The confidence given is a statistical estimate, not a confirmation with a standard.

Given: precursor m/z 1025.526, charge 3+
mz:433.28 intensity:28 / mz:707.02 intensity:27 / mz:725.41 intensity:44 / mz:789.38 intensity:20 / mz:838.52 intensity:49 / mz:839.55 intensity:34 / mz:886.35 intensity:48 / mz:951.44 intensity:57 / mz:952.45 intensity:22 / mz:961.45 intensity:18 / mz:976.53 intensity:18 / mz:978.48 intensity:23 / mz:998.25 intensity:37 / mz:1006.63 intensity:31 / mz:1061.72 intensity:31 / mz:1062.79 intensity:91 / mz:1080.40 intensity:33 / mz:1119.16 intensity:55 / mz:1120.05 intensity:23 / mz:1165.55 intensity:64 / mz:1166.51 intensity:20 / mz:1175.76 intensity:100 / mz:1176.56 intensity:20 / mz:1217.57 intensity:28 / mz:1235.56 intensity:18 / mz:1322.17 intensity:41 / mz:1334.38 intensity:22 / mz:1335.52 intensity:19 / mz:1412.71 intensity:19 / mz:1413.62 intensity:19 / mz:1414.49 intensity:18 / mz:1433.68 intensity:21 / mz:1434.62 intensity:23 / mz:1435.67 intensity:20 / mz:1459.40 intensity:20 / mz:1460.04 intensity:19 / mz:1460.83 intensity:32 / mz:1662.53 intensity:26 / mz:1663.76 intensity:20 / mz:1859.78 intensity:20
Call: [+229.1629]-EVFGSGTAC[+125.0477]QVC[+125.0477]PVHQ[+0.9840]ILYEGK[+229.1629], probability 55%; or [+229.1629]-EVFGSGTAC[+125.0477]Q[+0.9840]VC[+125.0477]PVHQILYEGK[+229.1629], probability 40%
Protein match: Branched-chain-amino-acid aminotransferase, mitochondrial (Bcat2, O35855); Residues: 335-356
Assigned peaks (first sequence): 433.28 y2; 725.41 y4; 838.52 y5; 951.44 y6; 952.45 y6+i; 978.48 b8; 998.25 b15(2+); 1062.79 b16(2+); 1080.40 y7; 1119.16 b17(2+); 1175.76 b18(2+); 1217.57 y8; 1235.56 y19(2+); 1334.38 b10; 1335.52 b10+i; 1433.68 b11; 1434.62 b11+i

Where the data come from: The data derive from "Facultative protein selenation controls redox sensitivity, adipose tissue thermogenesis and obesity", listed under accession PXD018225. The origin of the sample is Mus musculus. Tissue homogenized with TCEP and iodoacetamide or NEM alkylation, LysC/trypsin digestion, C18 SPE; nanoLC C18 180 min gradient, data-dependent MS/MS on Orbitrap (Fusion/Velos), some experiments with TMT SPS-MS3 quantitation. Proteins were proteolysed with trypsin. Mass spectrometer LTQ Orbitrap Velos, fragmentation CID. MS2 resolution: low (0.5 m/z tolerance).